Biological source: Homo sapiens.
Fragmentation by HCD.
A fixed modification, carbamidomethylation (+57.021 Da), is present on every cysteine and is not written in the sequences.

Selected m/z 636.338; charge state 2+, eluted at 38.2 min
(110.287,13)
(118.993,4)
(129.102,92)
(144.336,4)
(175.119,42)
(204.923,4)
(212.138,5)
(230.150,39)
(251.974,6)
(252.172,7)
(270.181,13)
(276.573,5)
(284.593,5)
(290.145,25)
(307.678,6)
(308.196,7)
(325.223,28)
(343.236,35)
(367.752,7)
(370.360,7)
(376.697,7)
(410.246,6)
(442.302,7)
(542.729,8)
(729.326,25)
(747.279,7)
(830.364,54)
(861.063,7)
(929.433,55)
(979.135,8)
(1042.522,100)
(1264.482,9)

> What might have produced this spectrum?
TKLVTFYEDR
Estimated confidence: 99%

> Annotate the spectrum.
175.119 y1, 212.138 b2-H2O, 230.150 b2, 290.145 y2, 325.223 b3-H2O, 343.236 b3, 442.302 b4, 729.326 y5, 830.364 y6, 929.433 y7, 1042.522 y8

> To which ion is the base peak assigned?
That peak, m/z 1042.522, is y8: the last 8 residues (LVTFYEDR), charge 1+.

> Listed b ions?
b2, b3 and b4.

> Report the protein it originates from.
Ketimine reductase mu-crystallin (CRYM, Q14894), residues 74 to 83.

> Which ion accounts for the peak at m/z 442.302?
m/z 442.302 is identified as b4, representing the first 4 residues (TKLV), charge 1+.